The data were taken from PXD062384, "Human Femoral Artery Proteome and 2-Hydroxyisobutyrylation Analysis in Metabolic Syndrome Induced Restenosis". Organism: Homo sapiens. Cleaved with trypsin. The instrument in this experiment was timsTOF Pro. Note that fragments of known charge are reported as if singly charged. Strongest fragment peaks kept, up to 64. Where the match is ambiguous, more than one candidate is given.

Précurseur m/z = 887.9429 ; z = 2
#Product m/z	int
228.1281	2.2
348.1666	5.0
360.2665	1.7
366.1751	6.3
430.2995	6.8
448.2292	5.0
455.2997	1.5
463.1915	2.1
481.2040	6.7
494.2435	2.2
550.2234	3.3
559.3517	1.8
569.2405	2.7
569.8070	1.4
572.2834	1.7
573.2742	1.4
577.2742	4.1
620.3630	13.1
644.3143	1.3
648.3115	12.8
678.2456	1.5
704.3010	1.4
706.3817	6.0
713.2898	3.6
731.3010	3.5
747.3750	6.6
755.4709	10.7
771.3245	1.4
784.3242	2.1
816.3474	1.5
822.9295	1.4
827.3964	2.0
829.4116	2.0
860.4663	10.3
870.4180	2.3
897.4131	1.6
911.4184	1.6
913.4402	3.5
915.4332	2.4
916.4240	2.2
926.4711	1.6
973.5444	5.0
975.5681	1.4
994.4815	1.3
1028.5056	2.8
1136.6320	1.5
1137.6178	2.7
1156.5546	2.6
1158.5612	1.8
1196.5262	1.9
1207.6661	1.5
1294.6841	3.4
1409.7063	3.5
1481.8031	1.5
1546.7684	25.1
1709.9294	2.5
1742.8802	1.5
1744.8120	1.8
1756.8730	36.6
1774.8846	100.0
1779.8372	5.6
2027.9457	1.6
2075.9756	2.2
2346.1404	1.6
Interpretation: EVHDSYALLVAESWR (confident, 99%)
Mods: none; Error: +1.5 ppm; Matched intensity: 60%; Backbone bonds with an ion: 11 of 14; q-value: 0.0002; From protein: Synemin (SYNM, O15061); Neutral mass: 1773.871 Da
Fragment assignments:
- 1774.88: precursor+
- 1546.77: y13+
- 648.31: y5+
- 860.47: y7+
- 481.20: b4+
- 747.38: y6+
- 366.18: b3+
- 448.23: y3+
- 973.54: y8+
- 348.17: b3-H2O+
- 577.27: y4+
- 713.29: b6-H2O+
- 1409.71: y12+
- 731.30: b6+
- 1294.68: y11+
- 550.22: b5-H2O+
- 1028.51: b9+
- 915.43: b8+
- 784.32: b7-H2O+
- 463.19: b4-H2O+
- 897.41: b8-H2O+
- 1207.67: y10+